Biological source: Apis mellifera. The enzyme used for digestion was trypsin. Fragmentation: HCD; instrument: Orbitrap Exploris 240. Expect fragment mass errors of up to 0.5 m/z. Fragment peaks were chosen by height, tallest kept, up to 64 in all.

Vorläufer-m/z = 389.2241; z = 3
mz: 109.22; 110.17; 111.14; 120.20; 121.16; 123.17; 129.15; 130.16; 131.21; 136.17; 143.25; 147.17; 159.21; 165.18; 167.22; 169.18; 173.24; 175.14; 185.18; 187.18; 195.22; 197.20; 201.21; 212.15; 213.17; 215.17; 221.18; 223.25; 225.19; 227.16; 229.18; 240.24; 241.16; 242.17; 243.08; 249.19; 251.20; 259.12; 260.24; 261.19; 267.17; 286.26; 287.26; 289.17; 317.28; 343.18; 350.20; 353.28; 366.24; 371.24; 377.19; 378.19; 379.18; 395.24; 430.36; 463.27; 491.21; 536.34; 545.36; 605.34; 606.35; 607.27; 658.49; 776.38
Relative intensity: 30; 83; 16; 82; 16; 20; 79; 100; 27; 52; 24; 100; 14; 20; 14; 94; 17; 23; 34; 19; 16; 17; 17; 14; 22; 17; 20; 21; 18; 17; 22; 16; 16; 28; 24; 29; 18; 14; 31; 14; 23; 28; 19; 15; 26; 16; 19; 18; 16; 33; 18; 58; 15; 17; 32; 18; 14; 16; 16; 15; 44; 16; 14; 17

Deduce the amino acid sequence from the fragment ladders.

The precursor has m/z 389.2241 and charge 3+, which gives a neutral mass of 1164.650 Da.

y series (read from the C-terminus; start 19.018, water plus a proton):
y1 147.17: +128.15 = K/Q
y2 260.24: +113.07 = L/I
y3 317.28: +57.04 = G
y4 430.36: +113.08 = L/I
y5 545.36: +115.00 = D
y6 658.49: +113.13 = L/I
Last y ion to whole peptide (MH+): 507.17 = a gap (residues unknown)

b ions, from the N-terminus, starting at a proton (1.007):
b2 242.17: +241.16 = possibly K/Q + L/I (order not shown)
b3 371.24: +129.07 = E

b 371.24 plus y 658.49 differs from the neutral mass plus two protons by 136.94 = H

From these steps alone: {241.16}EHLDLGL(K/Q). I and L are not distinguished.

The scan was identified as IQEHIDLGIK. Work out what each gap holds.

IQ weighs 241.143, for the gap of 241.16.
Total: 1164.650 Da calculated, 1164.650 Da from the precursor.

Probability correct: 99%
Peak assignments:
y1	147.17
immonium H	110.17
y1-H2O	129.15
b3	371.24
y4	430.36
y2	260.24
b2	242.17
y3	317.28
b2-NH3	225.19
y5	545.36
y6	658.49